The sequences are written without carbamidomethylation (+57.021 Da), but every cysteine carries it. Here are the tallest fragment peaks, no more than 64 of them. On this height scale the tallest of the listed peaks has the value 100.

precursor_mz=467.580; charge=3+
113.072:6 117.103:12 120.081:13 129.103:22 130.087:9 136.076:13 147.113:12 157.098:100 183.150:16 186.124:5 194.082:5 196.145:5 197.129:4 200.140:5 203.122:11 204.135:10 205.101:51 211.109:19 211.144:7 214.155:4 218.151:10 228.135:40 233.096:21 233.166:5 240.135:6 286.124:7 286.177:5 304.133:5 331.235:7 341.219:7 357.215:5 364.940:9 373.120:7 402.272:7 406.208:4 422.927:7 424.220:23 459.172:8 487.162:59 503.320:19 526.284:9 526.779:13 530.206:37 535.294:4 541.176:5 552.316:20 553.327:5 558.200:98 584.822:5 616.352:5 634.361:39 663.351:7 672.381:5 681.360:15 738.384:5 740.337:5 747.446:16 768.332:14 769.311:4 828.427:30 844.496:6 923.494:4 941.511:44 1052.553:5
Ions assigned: y(1) at 147.113; y(2) at 204.135; y(4) at 424.220; y(5) at 552.316; y(6) at 681.360; y(7) at 828.427; y(8) at 941.511; y(9)^2+ at 535.294; y(10)^2+ at 584.822; b(2) at 233.096; y(1)-H2O at 129.103; y(1)-NH3 at 130.087; y(2)-H2O at 186.124; y(6)-H2O at 663.351; y(7)-NH3^2+ at 406.208; y(8)-H2O at 923.494; y(9)-NH3 at 1052.553; y(9)-H2O^2+ at 526.284; y(9)-NH3^2+ at 526.779; a(2) at 205.101; internal-VQL at 341.219; immonium F at 120.081; immonium Y at 136.076
Top candidate: TMVQLFEKGYGK - 99%
PTMs: none
Molecular formula: C64H101N15O18S
Calculated mass: 1399.7170 Da
Share of listed intensity explained: 35%
Backbone bonds with an ion: 9 of 11
Taxon: Homo sapiens
Measured neutral mass: 1399.718 Da
Stretches of unproven order: T1-M2, G9-Y10

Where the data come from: The material is from Homo sapiens. Protein cleavage by trypsin. The method of fragmentation was HCD.